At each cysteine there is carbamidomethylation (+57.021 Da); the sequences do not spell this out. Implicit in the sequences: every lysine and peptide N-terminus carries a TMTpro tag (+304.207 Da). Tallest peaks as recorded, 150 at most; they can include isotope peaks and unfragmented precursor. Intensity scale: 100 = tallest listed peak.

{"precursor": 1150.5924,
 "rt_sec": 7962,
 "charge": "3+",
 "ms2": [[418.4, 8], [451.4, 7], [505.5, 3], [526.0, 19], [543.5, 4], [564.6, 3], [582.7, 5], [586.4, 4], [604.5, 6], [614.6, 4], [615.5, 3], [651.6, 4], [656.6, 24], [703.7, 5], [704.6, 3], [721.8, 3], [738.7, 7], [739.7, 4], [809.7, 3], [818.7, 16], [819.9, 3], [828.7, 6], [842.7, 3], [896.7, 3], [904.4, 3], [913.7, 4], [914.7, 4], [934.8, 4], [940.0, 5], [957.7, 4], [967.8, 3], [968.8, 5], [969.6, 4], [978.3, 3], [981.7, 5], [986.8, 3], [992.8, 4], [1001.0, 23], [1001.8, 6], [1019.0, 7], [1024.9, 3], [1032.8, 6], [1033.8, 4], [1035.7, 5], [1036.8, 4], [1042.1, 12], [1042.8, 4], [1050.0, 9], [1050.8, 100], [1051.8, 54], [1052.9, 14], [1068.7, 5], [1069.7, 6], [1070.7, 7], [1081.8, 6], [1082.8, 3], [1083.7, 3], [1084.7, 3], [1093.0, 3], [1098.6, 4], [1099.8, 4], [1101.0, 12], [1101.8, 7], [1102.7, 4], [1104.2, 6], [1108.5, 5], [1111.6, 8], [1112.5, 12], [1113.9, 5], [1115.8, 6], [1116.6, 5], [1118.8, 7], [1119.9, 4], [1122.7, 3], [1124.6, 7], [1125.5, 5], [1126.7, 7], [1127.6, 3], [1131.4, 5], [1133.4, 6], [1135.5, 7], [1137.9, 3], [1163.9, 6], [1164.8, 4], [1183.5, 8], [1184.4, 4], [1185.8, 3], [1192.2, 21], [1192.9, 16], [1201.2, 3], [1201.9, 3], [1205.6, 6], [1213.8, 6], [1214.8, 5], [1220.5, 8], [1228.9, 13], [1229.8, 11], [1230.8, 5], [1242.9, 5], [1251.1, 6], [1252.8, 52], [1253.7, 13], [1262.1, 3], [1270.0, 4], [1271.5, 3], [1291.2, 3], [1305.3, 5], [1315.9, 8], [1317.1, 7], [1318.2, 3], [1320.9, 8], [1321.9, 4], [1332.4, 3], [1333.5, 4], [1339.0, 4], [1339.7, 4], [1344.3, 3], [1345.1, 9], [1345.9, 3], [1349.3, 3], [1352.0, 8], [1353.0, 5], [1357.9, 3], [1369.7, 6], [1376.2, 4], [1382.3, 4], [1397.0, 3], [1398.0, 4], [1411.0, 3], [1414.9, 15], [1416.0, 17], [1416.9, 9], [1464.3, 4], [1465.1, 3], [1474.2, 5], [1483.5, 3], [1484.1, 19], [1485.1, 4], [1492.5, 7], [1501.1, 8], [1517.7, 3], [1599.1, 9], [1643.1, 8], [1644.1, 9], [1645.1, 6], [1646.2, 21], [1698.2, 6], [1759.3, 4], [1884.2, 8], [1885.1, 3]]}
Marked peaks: 418.4 (b1), 451.4 (y1), 505.5 (b2), 526.0 (y8++), 651.6 (y3), 738.7 (y4), 739.7 (y4 M+1), 809.7 (y5), 818.7 (b5-H2O), 819.9 (b5-H2O M+1), 896.7 (y6), 1050.0 (b16++), 1050.8 (y8), 1051.8 (y8 M+1), 1081.8 (b7), 1082.8 (b7 M+1), 1111.6 (y19++), 1163.9 (y9), 1164.8 (y9 M+1), 1228.9 (b8), 1229.8 (b8 M+1), 1315.9 (b9), 1317.1 (b9 M+1), 1352.0 (y11), 1353.0 (y11 M+1), 1414.9 (b10), 1416.0 (b10 M+1), 1643.1 (b12), 1644.1 (b12 M+1)
Peptide call: ISSEDMNFSVDINNEVTSLPGSASSLK 90%
Modifications: only the fixed ones | Molecular formula: C135[13C]14H243N33[15N]4O53S | Monoisotopic mass: 3448.7529 Da | Error: +0.7 ppm | Cleavages seen: 15 of 26 | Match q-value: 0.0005 | Protein match: SCL-interrupting locus protein (STIL, Q15468) | Protein positions: 820-846 | Organism: Homo sapiens | Precursor neutral mass: 3448.755 Da | Order not fixed by the main ion series: S3-N7, D11-I12, N13-V16, T17-S18, P20-G21, S25-L26

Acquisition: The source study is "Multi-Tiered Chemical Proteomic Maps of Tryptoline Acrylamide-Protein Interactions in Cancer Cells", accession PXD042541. organism=Homo sapiens. Recorded for this sample: strain: Ramos; material: cells. Digestion: trypsin. Peptides were fragmented with CID. Low-resolution MS/MS; allow 0.5 m/z on fragment masses.